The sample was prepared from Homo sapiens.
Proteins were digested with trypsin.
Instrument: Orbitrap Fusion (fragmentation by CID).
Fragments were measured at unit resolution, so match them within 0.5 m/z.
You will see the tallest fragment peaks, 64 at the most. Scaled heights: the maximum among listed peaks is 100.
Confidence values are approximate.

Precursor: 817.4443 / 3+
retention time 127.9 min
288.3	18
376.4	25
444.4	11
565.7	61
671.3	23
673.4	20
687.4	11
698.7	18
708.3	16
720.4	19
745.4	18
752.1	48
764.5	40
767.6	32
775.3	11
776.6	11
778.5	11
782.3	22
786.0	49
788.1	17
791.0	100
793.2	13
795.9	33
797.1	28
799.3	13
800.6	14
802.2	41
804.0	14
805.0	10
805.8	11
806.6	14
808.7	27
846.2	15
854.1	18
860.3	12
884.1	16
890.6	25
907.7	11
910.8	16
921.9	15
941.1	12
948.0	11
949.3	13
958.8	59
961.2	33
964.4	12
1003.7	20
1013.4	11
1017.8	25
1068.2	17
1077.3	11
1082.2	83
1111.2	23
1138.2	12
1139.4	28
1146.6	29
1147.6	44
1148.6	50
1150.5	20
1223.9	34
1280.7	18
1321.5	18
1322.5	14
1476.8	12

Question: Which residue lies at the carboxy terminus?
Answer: R = arginine.

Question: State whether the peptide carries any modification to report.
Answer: Yes - a TMT 6/10/11-plex tag on the N-terminus and a TMT 6/10/11-plex tag on K12.

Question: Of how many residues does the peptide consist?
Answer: Residue count: 16.

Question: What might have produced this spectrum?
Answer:
1. [TMT6plex]-SQFQVEEEDIEK[TMT6plex]LEIR - 0.99

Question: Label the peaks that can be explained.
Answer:
288.3: y2+
444.4: y5++
565.7: y7++
687.4: y9++
720.4: b4+
752.1: y10++
782.3: b11++
961.2: b12++
1003.7: y14++
1017.8: b13++
1082.2: b14++
1321.5: b9+
1322.5: b9+ iso1